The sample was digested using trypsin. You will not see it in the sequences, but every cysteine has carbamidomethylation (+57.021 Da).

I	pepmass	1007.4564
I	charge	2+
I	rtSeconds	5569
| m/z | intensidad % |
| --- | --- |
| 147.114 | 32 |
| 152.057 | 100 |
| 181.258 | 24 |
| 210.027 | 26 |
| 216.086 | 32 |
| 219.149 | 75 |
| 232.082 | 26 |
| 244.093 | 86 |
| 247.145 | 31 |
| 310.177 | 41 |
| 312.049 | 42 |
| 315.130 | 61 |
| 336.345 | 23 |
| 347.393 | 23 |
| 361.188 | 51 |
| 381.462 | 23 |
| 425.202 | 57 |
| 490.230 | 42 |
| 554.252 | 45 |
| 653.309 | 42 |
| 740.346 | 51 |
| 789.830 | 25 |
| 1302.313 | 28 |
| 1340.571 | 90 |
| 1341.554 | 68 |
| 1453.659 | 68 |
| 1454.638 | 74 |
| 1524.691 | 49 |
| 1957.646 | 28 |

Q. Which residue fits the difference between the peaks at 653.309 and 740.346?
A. That is a gap of 87.037, so it matches serine (S) (residue mass 87.032).

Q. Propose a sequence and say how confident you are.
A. FVNEALDNNEQSVEDYK (prob. 99%)

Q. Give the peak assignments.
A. 1340.571 is y11, 244.093 is internal-NE, 219.149 is a2, 1453.659 is y12, 315.130 is internal-NEA, 425.202 is y3, 361.188 is b3, 740.346 is y6, 1524.691 is y13, 554.252 is y4, 490.230 is b4, 653.309 is y5, 310.177 is y2, 147.114 is y1, 247.145 is b2

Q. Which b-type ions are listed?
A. b2, b3 and b4.

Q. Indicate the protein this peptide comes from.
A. Aspartyl/glutamyl-tRNA(Asn/Gln) amidotransferase subunit B (gatB, Q9RF06), residues 421 to 437 (shared; other genes: 1).

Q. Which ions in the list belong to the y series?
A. y1, y2, y3, y4, y5, y6, y11, y12 and y13.